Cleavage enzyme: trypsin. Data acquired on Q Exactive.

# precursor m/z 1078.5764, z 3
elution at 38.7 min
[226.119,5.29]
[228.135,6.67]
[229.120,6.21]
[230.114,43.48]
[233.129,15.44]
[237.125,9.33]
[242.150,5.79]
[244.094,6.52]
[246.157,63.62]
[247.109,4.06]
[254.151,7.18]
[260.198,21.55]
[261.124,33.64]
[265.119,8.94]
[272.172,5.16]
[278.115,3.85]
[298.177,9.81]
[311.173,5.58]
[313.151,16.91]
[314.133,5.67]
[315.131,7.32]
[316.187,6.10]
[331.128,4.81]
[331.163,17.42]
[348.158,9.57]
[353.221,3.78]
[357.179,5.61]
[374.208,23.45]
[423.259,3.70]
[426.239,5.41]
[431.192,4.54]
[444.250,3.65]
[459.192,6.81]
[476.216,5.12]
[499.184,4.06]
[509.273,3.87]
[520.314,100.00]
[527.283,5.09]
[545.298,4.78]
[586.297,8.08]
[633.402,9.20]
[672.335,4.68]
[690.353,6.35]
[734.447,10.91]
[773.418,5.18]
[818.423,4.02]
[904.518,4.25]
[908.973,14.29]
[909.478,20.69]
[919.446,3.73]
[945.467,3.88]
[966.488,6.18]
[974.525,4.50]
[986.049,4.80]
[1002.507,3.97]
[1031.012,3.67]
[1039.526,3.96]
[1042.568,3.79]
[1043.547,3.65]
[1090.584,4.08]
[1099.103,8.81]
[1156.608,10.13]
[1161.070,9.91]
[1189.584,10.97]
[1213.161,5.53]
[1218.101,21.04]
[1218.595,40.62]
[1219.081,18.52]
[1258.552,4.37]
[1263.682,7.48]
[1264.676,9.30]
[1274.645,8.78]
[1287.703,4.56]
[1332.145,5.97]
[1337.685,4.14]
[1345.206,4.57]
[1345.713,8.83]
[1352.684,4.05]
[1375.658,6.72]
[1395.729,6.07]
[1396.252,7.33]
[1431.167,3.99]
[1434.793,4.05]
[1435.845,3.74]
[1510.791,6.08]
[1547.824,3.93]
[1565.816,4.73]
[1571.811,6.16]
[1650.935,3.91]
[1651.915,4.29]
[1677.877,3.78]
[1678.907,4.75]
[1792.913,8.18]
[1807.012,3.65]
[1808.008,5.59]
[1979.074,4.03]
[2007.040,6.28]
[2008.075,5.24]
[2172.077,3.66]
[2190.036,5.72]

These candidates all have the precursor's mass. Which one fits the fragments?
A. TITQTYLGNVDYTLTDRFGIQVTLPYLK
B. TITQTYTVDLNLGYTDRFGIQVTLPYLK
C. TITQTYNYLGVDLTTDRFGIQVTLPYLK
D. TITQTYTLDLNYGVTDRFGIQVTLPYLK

The answer is D. Per candidate, the matched b and y ions number 12 for A, 13 for B, 12 for C and 17 for D.

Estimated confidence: very strong
Labelled peaks: 260.198 y2 | 298.177 b3-H2O | 313.151 internal-TQT-H2O | 316.187 b3 | 331.163 internal-TQT | 374.208 internal-LPY | 423.259 y3 | 426.239 b4-H2O | 444.250 b4 | 520.314 y4 | 527.283 b5-H2O | 545.298 b5 | 633.402 y5 | 690.353 b6-H2O | 734.447 y6 | 1042.568 y18++ | 1090.584 y19-NH3++ | 1099.103 y19++ | 1156.608 y20++ | 1213.161 y21++ | 1263.682 y22++ | 1345.206 y23++ | 1345.713 y23++ isotope | 1395.729 y24++ | 1565.816 b14-H2O | 1650.935 y14 | 1807.012 y16 | 1808.008 y16 isotope